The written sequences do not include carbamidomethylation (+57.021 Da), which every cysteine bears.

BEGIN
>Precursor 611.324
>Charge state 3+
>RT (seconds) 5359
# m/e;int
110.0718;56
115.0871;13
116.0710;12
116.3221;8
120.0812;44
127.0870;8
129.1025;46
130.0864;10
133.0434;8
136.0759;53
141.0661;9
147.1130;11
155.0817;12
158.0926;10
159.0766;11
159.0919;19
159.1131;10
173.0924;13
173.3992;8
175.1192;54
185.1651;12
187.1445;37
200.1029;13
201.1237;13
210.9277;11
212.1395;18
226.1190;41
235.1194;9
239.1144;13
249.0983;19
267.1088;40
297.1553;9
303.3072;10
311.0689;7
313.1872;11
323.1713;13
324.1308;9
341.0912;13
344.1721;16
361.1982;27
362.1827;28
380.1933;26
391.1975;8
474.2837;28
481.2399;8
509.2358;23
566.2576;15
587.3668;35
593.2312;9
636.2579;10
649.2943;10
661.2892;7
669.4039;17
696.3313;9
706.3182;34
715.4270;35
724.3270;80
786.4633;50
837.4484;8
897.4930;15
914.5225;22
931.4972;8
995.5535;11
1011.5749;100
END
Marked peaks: [(110.0718, "imm. H"), (127.0870, "internal-GP-CO"), (141.0661, "internal-GT-H2O"), (155.0817, "internal-GP"), (158.0926, "y1-NH3+"), (159.0766, "internal-GT"), (159.0919, "imm. W"), (175.1192, "y1+"), (200.1029, "internal-QA"), (226.1190, "internal-PQ"), (239.1144, "a2+"), (249.0983, "b2-H2O+"), (267.1088, "b2+"), (297.1553, "internal-PQA"), (313.1872, "internal-AQL"), (323.1713, "internal-PPQ"), (344.1721, "y2-NH3+"), (361.1982, "y2+"), (362.1827, "b3-H2O+"), (380.1933, "b3+"), (474.2837, "y3+"), (481.2399, "a4+"), (509.2358, "b4+"), (566.2576, "b5+"), (587.3668, "y4+"), (649.2943, "b6-H2O+"), (696.3313, "a7+"), (706.3182, "b7-H2O+"), (715.4270, "y5+"), (724.3270, "b7+"), (786.4633, "y6+"), (897.4930, "y7-NH3+"), (914.5225, "y7+"), (1011.5749, "y8+")]
Peptide call: HEIEGTGPPQAQLLWR, probability 99%
Modified residues: none | Calculated mass: 1830.9377 Da | Intensity explained: 67% | From protein: Protein Niban 2 (Niban2, Q8R1F1) | Location: 46-61 | Organism: Mus musculus | Stretches of unproven order: H1-E2, T6-G7

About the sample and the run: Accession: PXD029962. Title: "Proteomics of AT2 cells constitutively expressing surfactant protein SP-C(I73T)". The sample under study is from Mus musculus. The sample: strain: C57BL/6J; material: isolated lung alveolar type 2 cells; genotype: Sftpc I73T knock-in with Emc3 deletion in AT2 cells (I73T/CreERT;Emc3 flox/flox). Proteolysis: trypsin. Recorded with HCD fragmentation (instrument: Q Exactive HF).